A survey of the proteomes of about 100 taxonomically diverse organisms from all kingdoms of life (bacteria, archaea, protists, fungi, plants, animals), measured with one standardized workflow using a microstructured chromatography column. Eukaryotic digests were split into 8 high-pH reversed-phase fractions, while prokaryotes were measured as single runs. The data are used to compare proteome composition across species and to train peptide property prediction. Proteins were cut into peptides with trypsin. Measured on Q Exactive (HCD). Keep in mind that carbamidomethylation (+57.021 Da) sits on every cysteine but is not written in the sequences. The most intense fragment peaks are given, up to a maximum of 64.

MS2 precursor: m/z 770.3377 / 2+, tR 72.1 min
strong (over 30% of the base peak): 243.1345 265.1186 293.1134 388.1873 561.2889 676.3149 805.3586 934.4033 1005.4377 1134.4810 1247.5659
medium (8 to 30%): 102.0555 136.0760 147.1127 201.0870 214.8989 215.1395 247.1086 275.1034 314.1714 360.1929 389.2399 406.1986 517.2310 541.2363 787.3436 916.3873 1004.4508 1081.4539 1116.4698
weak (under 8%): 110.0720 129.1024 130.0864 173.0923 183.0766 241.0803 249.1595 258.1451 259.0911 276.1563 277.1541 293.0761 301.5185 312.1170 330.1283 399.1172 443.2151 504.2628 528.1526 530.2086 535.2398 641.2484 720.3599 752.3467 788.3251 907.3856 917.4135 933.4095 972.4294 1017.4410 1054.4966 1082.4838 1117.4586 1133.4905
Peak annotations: 147.1127 [y1 +K], 276.1563 [y2 +E], 389.2399 [y3 +L], 504.2628 [y4 +D], 561.2889 [y5 +G], 676.3149 [y6 +N(+0.98)], 805.3586 [y7 +E], 934.4033 [y8 +E], 1005.4377 [y9 +A], 1134.4810 [y10 +E], 1247.5659 [y11 +L], 293.1134 [b2 +EY], 406.1986 [b3 +L], 535.2398 [b4 +E], 129.1024 [y1-18], 130.0864 [y1-17], 258.1451 [y2-18], 787.3436 [y7-18], 788.3251 [y7-17], 916.3873 [y8-18], 1116.4698 [y10-18], 1117.4586 [y10-17], 275.1034 [b2-18], 388.1873 [b3-18], 517.2310 [b4-18], 102.0555 [a1], 265.1186 [a2], 173.0923 [internal EA-28], 183.0766 [internal EA-18], 201.0870 [internal EA], 215.1395 [internal LE-28], 241.0803 [internal EE-18], 243.1345 [internal LE], 249.1595 [internal YL-28], 259.0911 [internal EE], 277.1541 [internal YL], 312.1170 [internal EAE-18], 314.1714 [internal LEA], 330.1283 [internal EAE], 443.2151 [internal LEAE], 136.0760 [imm(Y)]
Best candidate: EYLEAEEN(+0.98)GDLEK, near certain
Elemental formula: C65H98N14O29 | Error: -1.0 ppm | Share of listed intensity explained: 87% | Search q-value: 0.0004 | Protein match: DiGeorge syndrome critical region 14 (DGCR14, A0A8V0ZV89) | Position in protein: 69-81 | Protein's organism: Gallus gallus | Neutral mass: 1538.661 Da | Order taken from the database: E1-Y2